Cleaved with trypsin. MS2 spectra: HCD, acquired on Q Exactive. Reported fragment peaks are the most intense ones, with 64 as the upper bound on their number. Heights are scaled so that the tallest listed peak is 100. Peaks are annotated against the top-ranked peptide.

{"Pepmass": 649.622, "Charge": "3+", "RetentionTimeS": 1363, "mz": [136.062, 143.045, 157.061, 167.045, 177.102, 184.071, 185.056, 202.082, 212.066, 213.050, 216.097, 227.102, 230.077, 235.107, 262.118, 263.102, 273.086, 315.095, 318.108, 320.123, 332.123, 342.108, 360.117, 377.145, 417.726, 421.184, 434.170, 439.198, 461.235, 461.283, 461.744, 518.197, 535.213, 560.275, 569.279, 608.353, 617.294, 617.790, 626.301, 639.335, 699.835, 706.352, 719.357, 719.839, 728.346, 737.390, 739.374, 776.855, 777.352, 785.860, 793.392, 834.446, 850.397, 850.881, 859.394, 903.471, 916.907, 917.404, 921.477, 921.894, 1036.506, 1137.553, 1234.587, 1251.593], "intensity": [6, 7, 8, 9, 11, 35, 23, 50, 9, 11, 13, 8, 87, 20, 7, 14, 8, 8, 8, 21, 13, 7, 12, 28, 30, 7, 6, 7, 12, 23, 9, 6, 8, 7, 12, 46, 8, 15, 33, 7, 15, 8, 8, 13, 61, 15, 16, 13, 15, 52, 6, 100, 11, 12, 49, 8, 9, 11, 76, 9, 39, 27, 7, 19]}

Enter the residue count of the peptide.
Residue count: 17.

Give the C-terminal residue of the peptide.
K, that is, lysine.

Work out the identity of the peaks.
y4 at 461.283 | y5 +F at 608.353 | y6 +E at 737.390 | y7 +P at 834.446 | y7++ at 417.726 | y8 +S at 921.477 | y9 +D at 1036.506 | y10 +T at 1137.553 | y10++ at 569.279 | y11 +N at 1251.593 | y11++ at 626.301 | y12++ +F at 699.835 | y13++ +G at 728.346 | y14++ +D at 785.860 | y15++ +F at 859.394 | y16++ +D at 916.907 | b2 +ND at 230.077 | b3 +F at 377.145 | y8-H2O at 903.471 | y10-H2O++ at 560.275 | y11-H2O++ at 617.294 | y11-NH3++ at 617.790 | y13-NH3++ at 719.839 | y14-H2O++ at 776.855 | y14-NH3++ at 777.352 | y15-NH3++ at 850.881 | b2-H2O at 212.066 | b2-NH3 at 213.050 | b3-NH3 at 360.117 | a2 at 202.082 | int. NT at 216.097 | int. PE at 227.102 | int. DF-CO at 235.107 | int. FN at 262.118 | int. DF at 263.102 | int. FDG at 320.123 | y16++ iso1 at 917.404

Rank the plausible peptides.
NDFDGFNTDSPEFGRTK - 0.99